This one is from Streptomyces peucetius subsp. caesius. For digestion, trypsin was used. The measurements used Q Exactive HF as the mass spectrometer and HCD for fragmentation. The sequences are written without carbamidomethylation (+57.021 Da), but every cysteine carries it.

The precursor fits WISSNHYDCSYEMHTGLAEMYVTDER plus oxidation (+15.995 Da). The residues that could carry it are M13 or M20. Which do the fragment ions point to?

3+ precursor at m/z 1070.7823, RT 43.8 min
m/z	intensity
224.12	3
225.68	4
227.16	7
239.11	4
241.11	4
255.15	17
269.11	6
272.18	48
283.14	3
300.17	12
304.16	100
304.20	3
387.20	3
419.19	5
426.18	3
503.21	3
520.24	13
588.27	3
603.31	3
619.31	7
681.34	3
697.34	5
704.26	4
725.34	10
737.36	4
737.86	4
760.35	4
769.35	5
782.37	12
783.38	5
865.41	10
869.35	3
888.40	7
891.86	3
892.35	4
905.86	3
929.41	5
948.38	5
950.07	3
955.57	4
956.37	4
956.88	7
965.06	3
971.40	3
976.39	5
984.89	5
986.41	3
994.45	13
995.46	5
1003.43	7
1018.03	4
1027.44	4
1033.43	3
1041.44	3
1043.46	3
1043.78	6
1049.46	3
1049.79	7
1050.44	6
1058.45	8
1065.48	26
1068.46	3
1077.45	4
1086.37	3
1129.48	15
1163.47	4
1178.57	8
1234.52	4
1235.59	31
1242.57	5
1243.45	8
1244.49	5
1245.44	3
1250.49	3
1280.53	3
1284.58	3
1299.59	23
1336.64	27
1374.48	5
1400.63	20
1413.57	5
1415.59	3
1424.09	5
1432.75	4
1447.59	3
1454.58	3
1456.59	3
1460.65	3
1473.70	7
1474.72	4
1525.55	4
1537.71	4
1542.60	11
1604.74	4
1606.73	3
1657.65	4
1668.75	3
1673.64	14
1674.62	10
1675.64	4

The observation of y9 at 1129.48, y11 at 1299.59 and y12 at 1400.63 is consistent with M20 and inconsistent with M13. The site is M20, that is, WISSNHYDCSYEMHTGLAEM(ox)YVTDER.

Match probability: 99%
Explained peaks: internal HT (239.11), internal MH-CO (241.11), internal MH (269.11), a2 (272.18), b2 (300.17), y2 (304.16), b3 (387.20), y3 (419.19), internal SSNH (426.18), y4-NH3 (503.21), y4 (520.24), b5 (588.27), y5 (619.31), a6 (697.34), b6 (725.34), y13-CH4SO^2 (737.36), y13-CH4SO^2 iso1 (737.86), y13-H2O^2 (760.35), y13^2 (769.35), y6 (782.37), y7-CH4SO (865.41), b7 (888.40), b14^2 (905.86), y7 (929.41), b15^2 (956.37), b15^2 iso1 (956.88), b16^2 (984.89), b8-NH3 (986.41), y8-CH4SO (994.45), b8 (1003.43), b17^2 (1041.44), precursor-CH4SO^3 (1049.46), precursor-CH4SO^3 iso1 (1049.79), y8 (1058.45), y9-CH4SO (1065.48), y9 (1129.48), b9 (1163.47), y10-CH4SO (1178.57), y20-H2O^2 (1234.52), y11-CH4SO (1235.59), y10 (1242.57), b10 (1250.49), y11 (1299.59), y12-CH4SO (1336.64), y12 (1400.63), b11 (1413.57), y24-NH3^2 (1447.59), y13-CH4SO (1473.70), y13 (1537.71), b12 (1542.60), y14-CH4SO (1604.74), y14 (1668.75), b13 (1673.64)